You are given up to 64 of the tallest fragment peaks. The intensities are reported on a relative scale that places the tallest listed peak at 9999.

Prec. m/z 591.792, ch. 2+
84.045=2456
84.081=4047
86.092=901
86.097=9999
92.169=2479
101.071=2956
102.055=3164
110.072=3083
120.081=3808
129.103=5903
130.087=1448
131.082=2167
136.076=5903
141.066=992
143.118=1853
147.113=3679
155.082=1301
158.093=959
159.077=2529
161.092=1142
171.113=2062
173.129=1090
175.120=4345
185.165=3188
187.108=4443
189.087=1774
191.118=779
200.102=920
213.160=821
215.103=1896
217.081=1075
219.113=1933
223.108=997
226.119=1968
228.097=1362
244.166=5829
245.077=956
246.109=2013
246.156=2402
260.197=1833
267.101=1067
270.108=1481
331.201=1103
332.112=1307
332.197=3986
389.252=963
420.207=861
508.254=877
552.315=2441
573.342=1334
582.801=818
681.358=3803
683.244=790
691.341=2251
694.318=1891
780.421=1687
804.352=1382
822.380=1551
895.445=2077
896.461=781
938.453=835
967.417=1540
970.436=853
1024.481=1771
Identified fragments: 175.120 is y1, 389.252 is y3, 552.315 is y4, 681.358 is y5, 780.421 is y6, 895.445 is y7, 159.077 is b2, 158.093 is y1-17, 141.066 is b2-18, 270.108 is b3-18, 131.082 is a2, 332.112 is int(SED), 84.045 is imm. E-18, 86.097 is imm. L/I, 102.055 is imm. E, 136.076 is imm. Y
Ranking:
1. ASEDVEYTLR | 99%
Calculated monoisotopic mass: 1181.5564 Da; Share of listed intensity explained: 33%; Protein: Proton myo-inositol cotransporter (Slc2a13, Q3UHK1); Residues: 5-14; Order not fixed by the main ion series: A1-S2, T8-L9

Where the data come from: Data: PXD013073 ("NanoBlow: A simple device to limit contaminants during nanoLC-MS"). In terms of species, the sample is from Mus musculus. Conditions of this sample: material: brain tryptic digest; dose: 100 ng peptide injected. Digested with trypsin. The fragmentation method was HCD, and the measurements were made on Q Exactive.